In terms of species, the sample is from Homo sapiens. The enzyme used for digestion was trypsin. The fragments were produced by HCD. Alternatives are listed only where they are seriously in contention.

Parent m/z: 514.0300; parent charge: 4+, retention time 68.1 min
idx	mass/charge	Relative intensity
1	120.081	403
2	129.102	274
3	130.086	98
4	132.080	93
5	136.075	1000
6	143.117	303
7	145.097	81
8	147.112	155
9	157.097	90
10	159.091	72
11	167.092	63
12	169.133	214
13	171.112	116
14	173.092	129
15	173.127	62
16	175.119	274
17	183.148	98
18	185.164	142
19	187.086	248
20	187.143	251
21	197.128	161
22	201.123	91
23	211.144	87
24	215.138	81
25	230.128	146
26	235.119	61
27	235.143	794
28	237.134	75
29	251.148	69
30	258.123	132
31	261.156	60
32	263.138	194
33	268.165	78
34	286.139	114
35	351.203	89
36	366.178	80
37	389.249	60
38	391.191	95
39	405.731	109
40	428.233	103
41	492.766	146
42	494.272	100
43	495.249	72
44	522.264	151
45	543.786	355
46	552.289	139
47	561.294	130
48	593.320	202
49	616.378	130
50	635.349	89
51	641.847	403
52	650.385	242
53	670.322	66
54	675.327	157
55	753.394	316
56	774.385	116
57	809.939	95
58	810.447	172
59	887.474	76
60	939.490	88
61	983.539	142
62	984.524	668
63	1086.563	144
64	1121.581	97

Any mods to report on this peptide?
Yes, the peptide carries deamidation on N17.

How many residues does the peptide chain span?
Length: 18 residues.

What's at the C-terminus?
Arginine, written R.

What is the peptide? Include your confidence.
YVATLGVEVHPLVFHTN[+0.9840]R - 90%

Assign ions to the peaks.
175.119,y1
391.191,y3
675.327,y5
774.385,y6
887.474,y7
984.524,y8
492.766,y8++
1121.581,y9
561.294,y9++
753.394,y13++
809.939,y14++
263.138,b2
552.289,y9-H2O++
235.143,a2
129.102,int. GV-CO
143.117,int. VA-CO
145.097,int. AT-CO
157.097,int. GV
171.112,int. VA
173.092,int. AT
183.148,int. PL-CO
187.143,int. TL-CO
197.128,int. TL-H2O
211.144,int. PL
215.138,int. TL
235.119,int. HP
237.134,int. VH
286.139,int. GVE
366.178,int. EVH
120.081,immonium F
136.075,immonium Y
810.447,y14++ isotope

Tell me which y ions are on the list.
y1, y3, y5, y6, y7, y8, y9, y13 and y14.

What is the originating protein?
GTP-binding nuclear protein Ran (RAN, P62826), residues 39 to 56.

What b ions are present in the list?
b2.